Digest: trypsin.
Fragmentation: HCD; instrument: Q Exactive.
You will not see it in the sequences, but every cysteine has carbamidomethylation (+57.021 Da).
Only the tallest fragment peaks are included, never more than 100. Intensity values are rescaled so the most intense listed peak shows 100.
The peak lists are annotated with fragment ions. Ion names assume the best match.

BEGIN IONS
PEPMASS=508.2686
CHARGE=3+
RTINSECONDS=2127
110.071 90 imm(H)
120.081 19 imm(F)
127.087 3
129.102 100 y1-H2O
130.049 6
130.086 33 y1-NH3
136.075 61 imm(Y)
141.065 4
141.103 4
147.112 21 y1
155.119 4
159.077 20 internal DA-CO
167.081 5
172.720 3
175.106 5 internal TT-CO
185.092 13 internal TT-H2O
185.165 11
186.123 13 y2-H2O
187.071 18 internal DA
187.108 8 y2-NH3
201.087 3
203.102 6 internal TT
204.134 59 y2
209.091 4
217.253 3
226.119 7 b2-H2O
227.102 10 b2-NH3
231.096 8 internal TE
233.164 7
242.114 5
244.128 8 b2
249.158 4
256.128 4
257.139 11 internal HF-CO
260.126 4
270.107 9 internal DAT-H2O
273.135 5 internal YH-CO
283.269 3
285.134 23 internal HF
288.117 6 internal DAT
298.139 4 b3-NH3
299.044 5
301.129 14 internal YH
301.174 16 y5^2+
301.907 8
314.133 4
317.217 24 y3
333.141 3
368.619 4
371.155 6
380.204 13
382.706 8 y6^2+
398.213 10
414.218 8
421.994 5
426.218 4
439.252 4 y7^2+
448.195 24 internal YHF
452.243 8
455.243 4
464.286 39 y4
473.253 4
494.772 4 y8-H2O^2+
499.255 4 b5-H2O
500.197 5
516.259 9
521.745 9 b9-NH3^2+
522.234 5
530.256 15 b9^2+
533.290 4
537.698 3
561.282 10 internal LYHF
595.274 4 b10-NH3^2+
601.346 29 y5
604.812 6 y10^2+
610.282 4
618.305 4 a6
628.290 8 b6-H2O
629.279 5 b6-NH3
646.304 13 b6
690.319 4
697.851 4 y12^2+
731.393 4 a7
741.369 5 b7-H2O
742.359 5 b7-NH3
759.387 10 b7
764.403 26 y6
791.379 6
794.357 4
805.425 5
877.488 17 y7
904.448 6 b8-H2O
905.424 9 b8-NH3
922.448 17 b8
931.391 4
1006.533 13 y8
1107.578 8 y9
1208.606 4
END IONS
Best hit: KDATTELYHFIGK
Posterior probability: 99%
Mods: none
Chemical formula: C70H107N17O21
Theoretical neutral mass: 1521.7827 Da
Matched intensity: 81%
Bonds covered: 12 of 12
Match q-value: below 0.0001
Neutral mass: 1521.784 Da